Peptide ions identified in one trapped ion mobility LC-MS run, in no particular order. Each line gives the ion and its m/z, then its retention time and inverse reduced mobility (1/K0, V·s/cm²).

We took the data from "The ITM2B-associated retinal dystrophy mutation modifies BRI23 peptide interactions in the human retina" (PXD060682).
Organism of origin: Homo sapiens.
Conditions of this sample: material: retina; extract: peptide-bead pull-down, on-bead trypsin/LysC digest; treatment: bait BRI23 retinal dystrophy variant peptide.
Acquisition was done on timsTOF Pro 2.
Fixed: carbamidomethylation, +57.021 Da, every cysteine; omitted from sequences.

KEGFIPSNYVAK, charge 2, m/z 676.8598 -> 1/K0 0.960, RT 19.6 min
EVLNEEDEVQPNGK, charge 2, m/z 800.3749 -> 1/K0 1.028, RT 13.5 min
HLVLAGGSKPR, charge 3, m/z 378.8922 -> 1/K0 0.770, RT 8.0 min
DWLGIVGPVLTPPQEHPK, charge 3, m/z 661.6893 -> 1/K0 0.838, RT 40.4 min
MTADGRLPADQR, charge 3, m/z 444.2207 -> 1/K0 0.778, RT 9.7 min
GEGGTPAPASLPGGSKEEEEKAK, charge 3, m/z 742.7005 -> 1/K0 0.930, RT 10.9 min
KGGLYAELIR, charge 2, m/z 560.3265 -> 1/K0 0.915, RT 24.6 min
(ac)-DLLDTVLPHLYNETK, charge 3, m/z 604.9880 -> 1/K0 0.896, RT 41.7 min
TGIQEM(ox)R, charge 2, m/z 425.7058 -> 1/K0 0.753, RT 9.8 min
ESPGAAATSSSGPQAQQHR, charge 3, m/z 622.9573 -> 1/K0 0.869, RT 6.5 min
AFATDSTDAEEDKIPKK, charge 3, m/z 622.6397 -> 1/K0 0.849, RT 12.4 min
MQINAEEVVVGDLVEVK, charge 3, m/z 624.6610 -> 1/K0 0.929, RT 40.4 min
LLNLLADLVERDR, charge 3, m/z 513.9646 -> 1/K0 0.827, RT 42.1 min
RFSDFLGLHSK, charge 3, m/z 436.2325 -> 1/K0 0.777, RT 24.9 min
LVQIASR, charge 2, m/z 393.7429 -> 1/K0 0.763, RT 11.7 min
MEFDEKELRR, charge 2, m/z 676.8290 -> 1/K0 0.980, RT 15.6 min
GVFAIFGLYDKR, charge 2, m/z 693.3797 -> 1/K0 1.040, RT 38.9 min
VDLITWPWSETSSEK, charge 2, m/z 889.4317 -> 1/K0 1.158, RT 40.8 min
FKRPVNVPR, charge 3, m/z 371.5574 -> 1/K0 0.755, RT 9.6 min
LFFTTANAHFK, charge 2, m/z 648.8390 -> 1/K0 1.010, RT 27.4 min
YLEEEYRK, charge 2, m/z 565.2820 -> 1/K0 0.902, RT 9.5 min
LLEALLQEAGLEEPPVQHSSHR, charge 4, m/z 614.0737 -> 1/K0 0.867, RT 37.4 min
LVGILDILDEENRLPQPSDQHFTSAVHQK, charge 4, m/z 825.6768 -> 1/K0 1.018, RT 38.8 min
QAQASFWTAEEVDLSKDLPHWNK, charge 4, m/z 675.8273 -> 1/K0 0.929, RT 39.3 min
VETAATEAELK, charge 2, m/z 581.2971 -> 1/K0 0.918, RT 12.0 min
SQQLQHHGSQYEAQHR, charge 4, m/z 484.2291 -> 1/K0 0.779, RT 5.1 min
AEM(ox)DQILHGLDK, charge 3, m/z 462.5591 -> 1/K0 0.765, RT 30.2 min
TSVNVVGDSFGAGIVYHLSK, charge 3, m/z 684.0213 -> 1/K0 0.995, RT 35.4 min
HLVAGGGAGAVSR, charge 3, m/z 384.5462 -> 1/K0 0.750, RT 7.8 min
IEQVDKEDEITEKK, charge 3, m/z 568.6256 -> 1/K0 0.824, RT 9.3 min
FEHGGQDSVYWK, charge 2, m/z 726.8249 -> 1/K0 1.016, RT 16.5 min
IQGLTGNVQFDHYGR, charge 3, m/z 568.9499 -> 1/K0 0.849, RT 24.4 min
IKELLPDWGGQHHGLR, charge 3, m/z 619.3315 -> 1/K0 0.892, RT 23.3 min
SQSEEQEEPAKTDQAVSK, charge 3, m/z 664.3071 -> 1/K0 0.831, RT 6.6 min